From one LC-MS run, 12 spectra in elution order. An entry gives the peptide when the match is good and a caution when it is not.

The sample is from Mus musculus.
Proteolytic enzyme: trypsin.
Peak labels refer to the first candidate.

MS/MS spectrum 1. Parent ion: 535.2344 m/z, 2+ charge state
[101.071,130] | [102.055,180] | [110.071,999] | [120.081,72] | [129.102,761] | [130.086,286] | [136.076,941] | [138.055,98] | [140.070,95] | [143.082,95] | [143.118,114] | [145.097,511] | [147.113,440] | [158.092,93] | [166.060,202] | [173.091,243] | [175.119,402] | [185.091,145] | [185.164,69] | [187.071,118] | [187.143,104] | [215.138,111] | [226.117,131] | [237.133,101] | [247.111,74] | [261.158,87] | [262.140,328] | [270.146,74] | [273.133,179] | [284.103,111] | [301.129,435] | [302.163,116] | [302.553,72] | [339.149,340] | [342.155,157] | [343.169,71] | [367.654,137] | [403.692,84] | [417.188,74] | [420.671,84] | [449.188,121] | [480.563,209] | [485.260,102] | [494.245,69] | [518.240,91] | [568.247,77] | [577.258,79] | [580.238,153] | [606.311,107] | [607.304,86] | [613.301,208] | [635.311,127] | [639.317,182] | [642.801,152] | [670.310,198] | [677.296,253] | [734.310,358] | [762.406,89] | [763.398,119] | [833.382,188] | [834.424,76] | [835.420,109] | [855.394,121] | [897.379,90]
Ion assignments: y1-H2O = 129.102; y1-NH3 = 130.086; Y immonium = 136.076; a2 = 145.097; y1 = 147.113; b2 = 173.091; y2 = 262.140; y6(2+) = 339.149; y7(2+) = 367.654; y8(2+) = 449.188; y5 = 580.238; y7-CH4SO = 670.310; y6 = 677.296; y7 = 734.310; y8-CH4SO = 833.382; y8 = 897.379
Peptide call: TAYGPNGM[+15.9949]N[+0.9840]K
Match probability: 55%
Also possible: TAYGPN[+0.9840]GM[+15.9949]NK, 40%

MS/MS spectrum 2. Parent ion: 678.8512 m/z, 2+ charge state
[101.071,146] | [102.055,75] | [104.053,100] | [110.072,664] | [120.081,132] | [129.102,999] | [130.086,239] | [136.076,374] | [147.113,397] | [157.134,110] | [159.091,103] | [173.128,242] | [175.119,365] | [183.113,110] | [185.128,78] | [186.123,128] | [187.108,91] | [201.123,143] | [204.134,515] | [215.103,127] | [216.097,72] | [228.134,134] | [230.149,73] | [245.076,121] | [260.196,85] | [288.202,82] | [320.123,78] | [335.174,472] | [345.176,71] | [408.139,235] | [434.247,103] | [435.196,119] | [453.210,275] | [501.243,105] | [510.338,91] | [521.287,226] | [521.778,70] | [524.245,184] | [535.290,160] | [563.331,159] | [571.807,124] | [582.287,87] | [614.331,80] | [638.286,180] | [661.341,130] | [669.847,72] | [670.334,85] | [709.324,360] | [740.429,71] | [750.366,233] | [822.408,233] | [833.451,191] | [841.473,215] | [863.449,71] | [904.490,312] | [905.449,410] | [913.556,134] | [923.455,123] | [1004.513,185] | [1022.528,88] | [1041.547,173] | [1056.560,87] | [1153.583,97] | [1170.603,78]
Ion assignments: M immonium = 104.053; H immonium = 110.072; y1-H2O = 129.102; y1-NH3 = 130.086; y1 = 147.113; internal-AL-CO = 157.134; internal-VT-CO = 173.128; internal-VT-H2O = 183.113; internal-AL = 185.128; y2-H2O = 186.123; a2 = 187.108; internal-VT = 201.123; y2 = 204.134; b2 = 215.103; y3 = 335.174; y4 = 434.247; b4-H2O = 435.196; b4 = 453.210; b5 = 524.245; y5 = 535.290; y11(2+) = 571.807; b6 = 638.286; prec-H2O(2+) = 669.847; prec-NH3(2+) = 670.334; b7 = 709.324; b8 = 822.408; y8 = 833.451; y9 = 904.490; b9-H2O = 905.449; b9 = 923.455; b10-H2O = 1004.513; b10 = 1022.528; y10 = 1041.547
Peptide call: [+27.9949]-SVTHANALTVMGK
Match probability: 80%
Also possible: S[+27.9949]VTHANALTVMGK, 10%

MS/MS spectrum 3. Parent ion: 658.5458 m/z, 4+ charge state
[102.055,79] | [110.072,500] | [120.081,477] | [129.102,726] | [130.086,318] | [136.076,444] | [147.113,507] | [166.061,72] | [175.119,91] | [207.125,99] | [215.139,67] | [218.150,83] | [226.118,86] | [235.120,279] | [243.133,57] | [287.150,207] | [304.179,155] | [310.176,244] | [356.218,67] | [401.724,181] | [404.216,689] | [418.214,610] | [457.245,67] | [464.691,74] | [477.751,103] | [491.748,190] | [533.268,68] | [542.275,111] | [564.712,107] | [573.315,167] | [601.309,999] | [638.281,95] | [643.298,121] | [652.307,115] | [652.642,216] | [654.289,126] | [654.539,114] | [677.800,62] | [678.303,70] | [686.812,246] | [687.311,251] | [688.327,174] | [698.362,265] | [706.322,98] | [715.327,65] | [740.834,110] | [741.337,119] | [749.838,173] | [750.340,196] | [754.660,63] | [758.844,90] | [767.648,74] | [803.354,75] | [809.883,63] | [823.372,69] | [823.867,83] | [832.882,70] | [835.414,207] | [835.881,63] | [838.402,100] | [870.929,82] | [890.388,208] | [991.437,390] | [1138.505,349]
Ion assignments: E immonium = 102.055; H immonium = 110.072; y1-H2O = 129.102; y1-NH3 = 130.086; y1 = 147.113; y2 = 218.150; y7(2+) = 401.724; b9(2+) = 564.712; prec-NH3(4+) = 654.289; prec-NH3(4+) M+1 = 654.539; b11(2+) = 677.800; b11(2+) M+1 = 678.303; y19(3+) = 754.660; b19(3+) = 767.648; y14(2+) = 809.883; y15(2+) = 838.402
Peptide call: [+27.9949]-VNKEC[+57.0215]C[+57.0215]HGDLLEC[+57.0215]ADDRAELAK
Match probability: 40%

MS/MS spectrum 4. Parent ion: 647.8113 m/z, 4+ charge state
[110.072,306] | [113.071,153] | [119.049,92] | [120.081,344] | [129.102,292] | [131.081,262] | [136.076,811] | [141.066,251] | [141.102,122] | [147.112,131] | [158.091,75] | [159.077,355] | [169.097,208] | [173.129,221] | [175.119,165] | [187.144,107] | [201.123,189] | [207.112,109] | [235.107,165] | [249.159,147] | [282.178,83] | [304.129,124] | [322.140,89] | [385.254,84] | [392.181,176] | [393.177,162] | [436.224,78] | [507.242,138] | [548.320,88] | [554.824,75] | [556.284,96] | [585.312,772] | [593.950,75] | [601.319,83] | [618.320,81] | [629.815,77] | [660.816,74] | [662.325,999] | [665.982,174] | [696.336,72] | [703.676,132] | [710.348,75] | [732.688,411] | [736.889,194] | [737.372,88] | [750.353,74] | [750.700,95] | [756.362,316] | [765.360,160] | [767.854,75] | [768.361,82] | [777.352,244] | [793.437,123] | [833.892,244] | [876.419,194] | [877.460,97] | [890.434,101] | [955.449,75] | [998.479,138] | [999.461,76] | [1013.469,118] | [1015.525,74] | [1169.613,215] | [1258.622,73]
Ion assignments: none made
Peptide call: not identified

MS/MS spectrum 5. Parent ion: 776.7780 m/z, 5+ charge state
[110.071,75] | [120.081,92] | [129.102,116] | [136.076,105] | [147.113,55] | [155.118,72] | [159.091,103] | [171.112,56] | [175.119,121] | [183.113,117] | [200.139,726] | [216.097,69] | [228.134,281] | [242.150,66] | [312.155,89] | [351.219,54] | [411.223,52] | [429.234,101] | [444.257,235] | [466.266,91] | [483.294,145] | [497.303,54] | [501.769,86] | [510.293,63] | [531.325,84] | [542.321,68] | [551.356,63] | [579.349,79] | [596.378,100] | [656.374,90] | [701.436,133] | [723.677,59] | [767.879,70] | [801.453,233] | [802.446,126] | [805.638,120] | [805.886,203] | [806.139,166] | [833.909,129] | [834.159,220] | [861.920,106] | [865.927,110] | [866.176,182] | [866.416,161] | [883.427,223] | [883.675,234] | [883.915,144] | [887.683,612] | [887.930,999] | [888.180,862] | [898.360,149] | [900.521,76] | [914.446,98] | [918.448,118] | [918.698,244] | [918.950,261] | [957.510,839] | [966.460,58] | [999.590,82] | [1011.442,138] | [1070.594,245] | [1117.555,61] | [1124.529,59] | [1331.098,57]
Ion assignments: H immonium = 110.071; W immonium = 159.091; y1 = 175.119; a2 = 200.139; b2 = 228.134; y6(2+) = 351.219; y7(2+) = 444.257; y8(2+) = 501.769; y4 = 531.325; y6 = 701.436; b16(2+) = 966.460; y9 = 1117.555; b19(2+) = 1124.529
Peptide call: NLSQILSDREEIAH[+57.0215]HMQSTLDDATDDWGIKVER
Match probability: 15%
Also possible: NLSQILSDREEIAHH[+57.0215]MQSTLDDATDDWGIKVER, 15%

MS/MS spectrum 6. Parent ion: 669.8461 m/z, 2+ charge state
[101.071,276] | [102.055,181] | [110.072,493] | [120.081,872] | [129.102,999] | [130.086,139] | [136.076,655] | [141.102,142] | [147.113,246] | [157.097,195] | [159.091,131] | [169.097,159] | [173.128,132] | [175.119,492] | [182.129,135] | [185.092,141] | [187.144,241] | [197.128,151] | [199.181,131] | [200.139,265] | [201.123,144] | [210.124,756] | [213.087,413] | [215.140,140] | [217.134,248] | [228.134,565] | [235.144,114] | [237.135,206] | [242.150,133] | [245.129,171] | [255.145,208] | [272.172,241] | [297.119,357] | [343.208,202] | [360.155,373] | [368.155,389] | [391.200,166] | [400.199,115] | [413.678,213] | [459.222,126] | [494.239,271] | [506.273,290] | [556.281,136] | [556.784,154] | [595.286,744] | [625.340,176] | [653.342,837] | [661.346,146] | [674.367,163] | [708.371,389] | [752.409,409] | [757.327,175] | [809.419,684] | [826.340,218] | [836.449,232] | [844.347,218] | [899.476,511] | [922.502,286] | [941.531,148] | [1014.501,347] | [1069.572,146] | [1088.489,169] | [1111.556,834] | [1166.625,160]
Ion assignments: F immonium = 120.081; a1 = 129.102; Y immonium = 136.076; internal-AP-CO = 141.102; b1 = 157.097; internal-AP = 169.097; y1 = 175.119; internal-PD-CO = 185.092; a2 = 200.139; b2-H2O = 210.124; internal-PD = 213.087; b2 = 228.134; y2-NH3 = 255.145; y2 = 272.172; y3 = 343.208; internal-PDF = 360.155; internal-PDFV = 459.222; y4 = 506.273; y9(2+) = 556.281; y9(2+) M+1 = 556.784; y5 = 653.342; y6 = 752.409; y7 = 899.476; y8 = 1014.501; y9 = 1111.556
Peptide call: [+27.9949]-KAPDFVFYAPR
Match probability: 70%
Also possible: K[+27.9949]APDFVFYAPR, 5%

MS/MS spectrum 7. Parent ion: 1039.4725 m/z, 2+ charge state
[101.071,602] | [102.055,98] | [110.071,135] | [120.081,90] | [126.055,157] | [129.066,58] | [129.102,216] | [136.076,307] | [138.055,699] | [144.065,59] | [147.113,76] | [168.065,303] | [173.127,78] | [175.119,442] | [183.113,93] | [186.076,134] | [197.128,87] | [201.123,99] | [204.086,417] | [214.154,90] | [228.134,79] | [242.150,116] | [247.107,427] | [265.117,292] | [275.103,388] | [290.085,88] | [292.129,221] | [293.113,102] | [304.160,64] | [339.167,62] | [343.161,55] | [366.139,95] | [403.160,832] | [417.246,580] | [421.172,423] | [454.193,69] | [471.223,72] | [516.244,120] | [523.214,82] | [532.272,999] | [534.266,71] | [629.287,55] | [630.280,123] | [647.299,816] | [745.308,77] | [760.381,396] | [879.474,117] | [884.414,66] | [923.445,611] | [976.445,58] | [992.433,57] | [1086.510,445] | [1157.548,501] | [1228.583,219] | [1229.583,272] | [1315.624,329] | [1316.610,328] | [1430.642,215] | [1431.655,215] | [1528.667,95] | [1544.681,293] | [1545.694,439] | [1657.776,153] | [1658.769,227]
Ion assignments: Q immonium = 101.071; a1 = 102.055; Y immonium = 136.076; y1 = 175.119; internal-QL-CO = 214.154; internal-LN = 228.134; internal-QL = 242.150; a2 = 265.117; b2-H2O = 275.103; internal-YQ = 292.129; b2 = 293.113; y2 = 304.160; internal-LND = 343.161; b3-H2O = 403.160; y3 = 417.246; b3 = 421.172; internal-QLND = 471.223; b4-H2O = 516.244; y4 = 532.272; y5-H2O = 629.287; y5 = 647.299; b6-H2O = 745.308; y6 = 760.381; y15-H2O(2+) = 884.414; y7 = 923.445; b9 = 992.433; y8 = 1086.510; y9 = 1157.548; y10 = 1228.583; y10 M+1 = 1229.583; y11 = 1315.624; y12 = 1430.642; b12 = 1431.655; b13-H2O = 1528.667; y13 = 1544.681; y13 M+1 = 1545.694; y14 = 1657.776; y14 M+1 = 1658.769
Peptide call: EYQLNDSAAYYLN[+0.9840]DLER
Match probability: 99%

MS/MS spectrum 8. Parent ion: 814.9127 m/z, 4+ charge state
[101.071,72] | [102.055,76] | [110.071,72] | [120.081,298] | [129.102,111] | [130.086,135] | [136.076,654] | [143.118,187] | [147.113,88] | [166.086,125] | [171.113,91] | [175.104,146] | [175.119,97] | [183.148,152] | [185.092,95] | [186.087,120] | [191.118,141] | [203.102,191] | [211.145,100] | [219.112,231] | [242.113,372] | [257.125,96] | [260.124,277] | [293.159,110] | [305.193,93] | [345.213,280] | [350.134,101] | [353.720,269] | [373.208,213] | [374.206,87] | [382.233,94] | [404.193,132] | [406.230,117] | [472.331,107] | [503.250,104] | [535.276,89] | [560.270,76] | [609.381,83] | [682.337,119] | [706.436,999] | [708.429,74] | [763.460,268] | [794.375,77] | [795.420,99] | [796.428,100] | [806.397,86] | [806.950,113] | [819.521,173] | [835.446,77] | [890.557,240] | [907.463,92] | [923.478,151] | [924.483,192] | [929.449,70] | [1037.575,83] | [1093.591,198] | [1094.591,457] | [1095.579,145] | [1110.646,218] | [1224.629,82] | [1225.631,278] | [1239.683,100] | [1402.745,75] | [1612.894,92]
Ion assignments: E immonium = 102.055; H immonium = 110.071; Y immonium = 136.076; internal-GI-CO = 143.118; internal-GI = 171.113; y1 = 175.119; internal-PI-CO = 183.148; b2-H2O = 185.092; b2 = 203.102; internal-PI = 211.145; b3-H2O = 242.113; b3 = 260.124; y5(2+) = 305.193; y6-NH3(2+) = 345.213; internal-YEG = 350.134; y6(2+) = 353.720; b4 = 373.208; internal-PIY = 374.206; y4 = 472.331; internal-PIYE = 503.250; internal-PIYEG = 560.270; y5 = 609.381; y6 = 706.436; y14(2+) = 806.950; y7 = 819.521; y8 = 890.557; y19-NH3(2+) = 1095.579; y10 = 1110.646; y11 = 1239.683; y12 = 1402.745; y14 = 1612.894
Peptide call: TTGIVM[+15.9949]DSGDGVTH[+57.0215]TVPIYEGYALPHAILR
Match probability: 25%
Also possible: TTGIVM[+15.9949]D[+57.0215]SGDGVTHTVPIYEGYALPHAILR, 5%; TTGIVM[+15.9949]DSGD[+57.0215]GVTHTVPIYEGYALPHAILR, 5%

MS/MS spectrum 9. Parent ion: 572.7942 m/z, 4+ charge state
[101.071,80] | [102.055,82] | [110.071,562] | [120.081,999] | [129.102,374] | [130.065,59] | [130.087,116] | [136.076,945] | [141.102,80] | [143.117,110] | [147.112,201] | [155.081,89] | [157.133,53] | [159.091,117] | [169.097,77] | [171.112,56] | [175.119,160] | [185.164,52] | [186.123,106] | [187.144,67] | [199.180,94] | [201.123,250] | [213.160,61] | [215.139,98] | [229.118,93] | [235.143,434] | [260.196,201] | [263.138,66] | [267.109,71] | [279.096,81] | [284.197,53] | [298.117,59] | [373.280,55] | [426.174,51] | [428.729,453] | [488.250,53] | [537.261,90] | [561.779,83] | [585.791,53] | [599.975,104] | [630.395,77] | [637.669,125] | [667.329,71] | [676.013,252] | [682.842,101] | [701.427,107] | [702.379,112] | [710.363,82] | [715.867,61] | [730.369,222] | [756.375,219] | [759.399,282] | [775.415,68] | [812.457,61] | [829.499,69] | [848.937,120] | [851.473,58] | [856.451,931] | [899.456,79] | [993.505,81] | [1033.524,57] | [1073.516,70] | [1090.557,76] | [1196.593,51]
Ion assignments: E immonium = 102.055; H immonium = 110.071; F immonium = 120.081; Y immonium = 136.076; internal-PG = 155.081; y1 = 175.119; internal-VL-CO = 185.164; internal-LT-CO = 187.144; internal-DL-CO = 201.123; internal-VL = 213.160; internal-LT = 215.139; internal-DL = 229.118; a2 = 235.143; b2 = 263.138; internal-EH = 267.109; internal-YD = 279.096; y8(2+) = 428.729; y9-H2O(2+) = 488.250; y10(2+) = 561.779; y15(3+) = 599.975; y16(3+) = 637.669; y17(3+) = 676.013; y12(2+) = 682.842; y6 = 702.379; y18(3+) = 730.369; y13(2+) = 756.375; y7 = 759.399; y14(2+) = 848.937; y8 = 856.451; y15(2+) = 899.456; y9 = 993.505
Peptide call: VYDLTK[+57.0215]FLEEHPGGEEVLR
Match probability: 75%

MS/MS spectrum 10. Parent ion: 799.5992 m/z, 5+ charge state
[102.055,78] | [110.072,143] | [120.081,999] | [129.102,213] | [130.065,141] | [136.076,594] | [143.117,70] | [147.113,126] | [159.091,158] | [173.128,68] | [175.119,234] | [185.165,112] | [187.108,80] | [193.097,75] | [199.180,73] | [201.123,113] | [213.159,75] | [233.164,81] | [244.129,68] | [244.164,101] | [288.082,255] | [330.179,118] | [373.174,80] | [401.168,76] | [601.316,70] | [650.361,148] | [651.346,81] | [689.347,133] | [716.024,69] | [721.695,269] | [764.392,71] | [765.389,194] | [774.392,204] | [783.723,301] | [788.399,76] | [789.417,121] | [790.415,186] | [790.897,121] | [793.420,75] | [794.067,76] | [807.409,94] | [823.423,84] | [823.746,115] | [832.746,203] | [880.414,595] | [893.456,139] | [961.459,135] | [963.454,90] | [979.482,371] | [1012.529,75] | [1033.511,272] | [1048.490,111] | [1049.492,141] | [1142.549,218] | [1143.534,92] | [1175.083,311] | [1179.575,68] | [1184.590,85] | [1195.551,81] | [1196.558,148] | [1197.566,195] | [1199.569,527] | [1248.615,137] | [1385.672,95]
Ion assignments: E immonium = 102.055; H immonium = 110.072; F immonium = 120.081; Y immonium = 136.076; W immonium = 159.091; internal-SL-CO = 173.128; y1 = 175.119; internal-VS = 187.108; internal-SL = 201.123; internal-SVG = 244.129; y5 = 650.361; b19(3+) = 689.347; b20(3+) = 721.695; y6 = 765.389; b21(3+) = 783.723; y14(2+) = 823.423; b22(3+) = 832.746; y7 = 880.414; b8 = 961.459; y8 = 979.482; b19(2+) = 1033.511; y18-NH3(2+) = 1049.492; y9 = 1142.549; b21(2+) = 1175.083; b10 = 1199.569; b22(2+) = 1248.615; y12 = 1385.672
Peptide call: GQHSLQYFHTAVSRPGLGEPWFISVGYVDDTQFVR
Match probability: 90%

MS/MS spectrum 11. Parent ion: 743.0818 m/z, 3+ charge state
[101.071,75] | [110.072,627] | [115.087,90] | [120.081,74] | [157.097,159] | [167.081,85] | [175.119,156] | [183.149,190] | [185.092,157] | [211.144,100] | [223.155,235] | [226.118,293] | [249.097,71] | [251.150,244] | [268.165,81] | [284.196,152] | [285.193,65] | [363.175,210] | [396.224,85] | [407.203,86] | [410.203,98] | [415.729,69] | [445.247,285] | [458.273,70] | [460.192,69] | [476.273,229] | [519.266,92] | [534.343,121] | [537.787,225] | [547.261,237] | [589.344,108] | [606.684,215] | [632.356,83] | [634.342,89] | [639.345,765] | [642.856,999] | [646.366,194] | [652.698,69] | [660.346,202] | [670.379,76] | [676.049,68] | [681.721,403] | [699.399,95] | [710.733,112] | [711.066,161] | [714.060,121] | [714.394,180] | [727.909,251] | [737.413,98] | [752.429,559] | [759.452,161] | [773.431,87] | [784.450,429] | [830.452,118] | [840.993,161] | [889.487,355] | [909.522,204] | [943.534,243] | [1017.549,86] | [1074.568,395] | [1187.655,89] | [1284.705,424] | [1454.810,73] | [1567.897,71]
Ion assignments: Q immonium = 101.071; H immonium = 110.072; a2 = 157.097; b2-H2O = 167.081; y1 = 175.119; internal-LP-CO = 183.149; b2 = 185.092; internal-LP = 211.144; internal-HI-CO = 223.155; internal-PQ = 226.118; internal-HI = 251.150; internal-GLP = 268.165; internal-ILG = 284.196; internal-PQH = 363.175; internal-PIGQ = 396.224; b4 = 410.203; b8(2+) = 415.729; y7(2+) = 445.247; y4-H2O = 458.273; a5 = 519.266; y9(2+) = 537.787; b5 = 547.261; internal-PQHIL = 589.344; y11-NH3(2+) = 634.342; y5 = 639.345; y11(2+) = 642.856; internal-PQHILG = 646.366; b6 = 660.346; y18(3+) = 681.721; y12(2+) = 699.399; y19(3+) = 710.733; y19(3+) M+1 = 711.066; y13(2+) = 727.909; prec-NH3(3+) = 737.413; y6 = 752.429; b7 = 773.431; y14(2+) = 784.450; b8 = 830.452; y15(2+) = 840.993; y7 = 889.487; y16(2+) = 909.522; b9 = 943.534; y8 = 1017.549; y9 = 1074.568; y10 = 1187.655; y11 = 1284.705; y13 = 1454.810; y14 = 1567.897
Peptide call: PSPQHILGLPIGQHIYLSTR
Match probability: 99%

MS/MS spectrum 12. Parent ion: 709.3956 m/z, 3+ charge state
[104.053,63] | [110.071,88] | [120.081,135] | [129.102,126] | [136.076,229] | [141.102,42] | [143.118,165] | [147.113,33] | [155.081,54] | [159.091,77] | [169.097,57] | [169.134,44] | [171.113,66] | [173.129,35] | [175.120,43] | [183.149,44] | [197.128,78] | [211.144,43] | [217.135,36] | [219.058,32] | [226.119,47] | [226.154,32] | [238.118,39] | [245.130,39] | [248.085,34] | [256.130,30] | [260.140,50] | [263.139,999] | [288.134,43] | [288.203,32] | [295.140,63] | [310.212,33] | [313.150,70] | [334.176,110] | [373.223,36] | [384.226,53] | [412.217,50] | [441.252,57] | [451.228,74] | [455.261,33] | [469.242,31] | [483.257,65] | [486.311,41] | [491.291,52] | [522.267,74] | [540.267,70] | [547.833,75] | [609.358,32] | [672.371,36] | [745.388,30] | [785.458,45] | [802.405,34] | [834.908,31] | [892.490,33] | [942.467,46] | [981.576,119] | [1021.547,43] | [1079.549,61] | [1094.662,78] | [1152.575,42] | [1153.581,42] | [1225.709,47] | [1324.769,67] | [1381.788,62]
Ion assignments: M immonium = 104.053; F immonium = 120.081; internal-AP-CO = 141.102; internal-VA-CO = 143.118; internal-GP = 155.081; internal-AP = 169.097; internal-PV-CO = 169.134; internal-VA = 171.113; a2 = 183.149; internal-PV = 197.128; b2 = 211.144; internal-KP = 226.154; internal-PGT-H2O = 238.118; y2-H2O = 245.130; internal-PGT = 256.130; y2 = 263.139; internal-PVI = 310.212; internal-GPGT = 313.150; y3 = 334.176; internal-PFK = 373.223; b7-H2O(2+) = 384.226; internal-PGTGV = 412.217; internal-PVIM = 441.252; internal-PGTGVA = 483.257; b4 = 486.311; b9(2+) = 491.291; b10(2+) = 547.833; internal-PTTPVI = 609.358; internal-PFKPTT = 672.371; y8 = 745.388; b7 = 785.458; y9 = 802.405; b9 = 981.576; b10 = 1094.662; b11 = 1225.709; b12 = 1324.769; b13 = 1381.788
Peptide call: LPFKPTTPVIMVGPGTGVAPF
Match probability: 99%